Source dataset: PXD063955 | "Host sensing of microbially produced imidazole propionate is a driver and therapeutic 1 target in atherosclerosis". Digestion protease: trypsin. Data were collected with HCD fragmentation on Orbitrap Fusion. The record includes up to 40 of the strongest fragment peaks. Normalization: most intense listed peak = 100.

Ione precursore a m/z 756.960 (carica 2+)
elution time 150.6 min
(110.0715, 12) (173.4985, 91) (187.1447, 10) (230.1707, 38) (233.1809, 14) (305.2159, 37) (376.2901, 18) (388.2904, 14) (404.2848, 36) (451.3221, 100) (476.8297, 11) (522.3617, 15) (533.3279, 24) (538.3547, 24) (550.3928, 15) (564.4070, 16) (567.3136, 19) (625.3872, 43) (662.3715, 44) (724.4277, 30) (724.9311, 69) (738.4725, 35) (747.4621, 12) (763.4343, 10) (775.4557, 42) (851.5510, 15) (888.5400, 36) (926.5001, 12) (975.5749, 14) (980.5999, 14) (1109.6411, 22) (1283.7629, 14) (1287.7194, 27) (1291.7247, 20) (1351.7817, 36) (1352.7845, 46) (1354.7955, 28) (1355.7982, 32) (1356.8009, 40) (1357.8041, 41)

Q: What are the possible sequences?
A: [+304.2071]-VEEILSSK[+304.2071]
Match confidence: 99%

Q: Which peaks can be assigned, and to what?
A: [(451.3221, "y1+"), (662.3715, "b3+"), (625.3872, "y3+"), (775.4557, "b4+"), (305.2159, "tag ion"), (404.2848, "b1+"), (888.5400, "b5+"), (738.4725, "y4+"), (533.3279, "b2+"), (538.3547, "y2+"), (1109.6411, "y7+"), (376.2901, "a1+"), (851.5510, "y5+"), (980.5999, "y6+"), (975.5749, "b6+"), (747.4621, "a4+")]

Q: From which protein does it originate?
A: Fatty acyl-CoA reductase 1 (Far1, Q922J9), residues 56 to 63.

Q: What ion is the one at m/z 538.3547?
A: You are looking at y2+ at m/z 538.3547, which corresponds to the last 2 residues (SK), charge 1+.